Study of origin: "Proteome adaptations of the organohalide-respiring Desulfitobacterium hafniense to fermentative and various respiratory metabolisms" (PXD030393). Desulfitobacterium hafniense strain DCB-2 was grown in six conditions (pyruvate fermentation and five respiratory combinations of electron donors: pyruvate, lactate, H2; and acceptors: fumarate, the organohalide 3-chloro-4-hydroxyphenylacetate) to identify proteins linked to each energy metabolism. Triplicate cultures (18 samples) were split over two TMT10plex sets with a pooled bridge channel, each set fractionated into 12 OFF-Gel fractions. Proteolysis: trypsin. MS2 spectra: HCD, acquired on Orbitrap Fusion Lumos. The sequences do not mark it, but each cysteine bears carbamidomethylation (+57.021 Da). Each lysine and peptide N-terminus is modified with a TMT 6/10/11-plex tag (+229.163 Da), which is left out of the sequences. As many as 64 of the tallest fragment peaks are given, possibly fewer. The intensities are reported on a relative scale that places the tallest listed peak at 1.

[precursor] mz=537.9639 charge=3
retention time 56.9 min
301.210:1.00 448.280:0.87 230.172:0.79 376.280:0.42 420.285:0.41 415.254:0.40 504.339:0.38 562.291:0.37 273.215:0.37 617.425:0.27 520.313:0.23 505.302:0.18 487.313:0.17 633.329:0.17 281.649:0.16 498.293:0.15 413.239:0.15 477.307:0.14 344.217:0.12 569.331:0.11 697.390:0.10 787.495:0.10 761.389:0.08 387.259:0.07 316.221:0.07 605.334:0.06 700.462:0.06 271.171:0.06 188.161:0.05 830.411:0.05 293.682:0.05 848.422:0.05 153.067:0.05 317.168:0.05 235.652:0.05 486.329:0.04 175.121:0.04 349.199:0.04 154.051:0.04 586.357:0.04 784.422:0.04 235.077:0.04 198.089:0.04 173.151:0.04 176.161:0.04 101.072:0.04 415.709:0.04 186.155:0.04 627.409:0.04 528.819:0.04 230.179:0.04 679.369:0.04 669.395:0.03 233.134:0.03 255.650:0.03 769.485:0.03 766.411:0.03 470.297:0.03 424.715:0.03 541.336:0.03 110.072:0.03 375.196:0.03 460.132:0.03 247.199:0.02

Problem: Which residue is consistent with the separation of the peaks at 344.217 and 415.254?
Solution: The gap equals 71.037 and corresponds to alanine (A), which has a residue mass of 71.037.

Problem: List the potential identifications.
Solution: NAM[+15.9949]AQSM[+15.9949]LQK
Est. probability: 99%

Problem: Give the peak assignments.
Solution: intact tag (230.172); y1 (376.280); b2 (415.254); y2 (504.339); b3 (562.291); y3 (617.425); y2-NH3 (487.313); b4 (633.329); b3-CH4SO (498.293); b1 (344.217); b4-CH4SO (569.331); b5-CH4SO (697.390); y5-CH4SO (787.495); b5 (761.389); a2 (387.259); a1 (316.221); a4 (605.334); y4-CH4SO (700.462); b6-H2O (830.411); b6 (848.422); y2-H2O (486.329); b6-CH4SO (784.422); imm Q (101.072)

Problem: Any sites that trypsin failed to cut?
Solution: No, none.

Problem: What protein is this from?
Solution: ABC transporter related (Dhaf_0492, B8FU10), residues 125 to 134.

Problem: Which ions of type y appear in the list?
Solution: y1, y2 and y3.